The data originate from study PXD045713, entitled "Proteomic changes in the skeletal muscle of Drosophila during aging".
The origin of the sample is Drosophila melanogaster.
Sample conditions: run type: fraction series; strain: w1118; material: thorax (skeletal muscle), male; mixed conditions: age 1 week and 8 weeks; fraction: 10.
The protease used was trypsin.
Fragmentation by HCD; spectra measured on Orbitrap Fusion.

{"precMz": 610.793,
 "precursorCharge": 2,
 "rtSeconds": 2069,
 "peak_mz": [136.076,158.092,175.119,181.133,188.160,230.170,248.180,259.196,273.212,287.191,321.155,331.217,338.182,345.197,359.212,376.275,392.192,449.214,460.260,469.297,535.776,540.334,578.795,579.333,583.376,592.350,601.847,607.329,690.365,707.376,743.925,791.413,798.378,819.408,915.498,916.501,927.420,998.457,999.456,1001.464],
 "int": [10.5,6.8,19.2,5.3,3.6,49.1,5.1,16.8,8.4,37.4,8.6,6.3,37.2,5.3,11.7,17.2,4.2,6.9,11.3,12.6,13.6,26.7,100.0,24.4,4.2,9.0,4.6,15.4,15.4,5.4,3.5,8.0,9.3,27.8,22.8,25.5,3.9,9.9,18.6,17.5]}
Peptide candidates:
- [TMT6plex]-ETFM[Oxidation]EYR	almost certain, 98%
Mods: a TMT 6/10/11-plex tag on the N-terminus and oxidation on M4
Molecular formula: C51[13C]4H82N11[15N]O17S
Matched intensity: 55%
Cleavages seen: 5 of 6
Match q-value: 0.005
From protein: Eukaryotic translation initiation factor 3 subunit B (eIF3b, Q0E940)
Position in protein: 636-642
Organism: Drosophila melanogaster
Neutral mass: 1219.571 Da
Residues the ladder does not order: M4-E5
Labelled peaks: 578.795 [prec-CH4SO++], 230.170 [whole tag], 338.182 [y2], 819.408 [b5-CH4SO], 579.333 [a3], 175.119 [y1], 690.365 [b4-CH4SO], 607.329 [b3], 359.212 [b1], 460.260 [b2], 136.076 [imm Y], 798.378 [y6-CH4SO], 321.155 [y2-NH3], 449.214 [y3-H2O], 158.092 [y1-NH3], 331.217 [a1]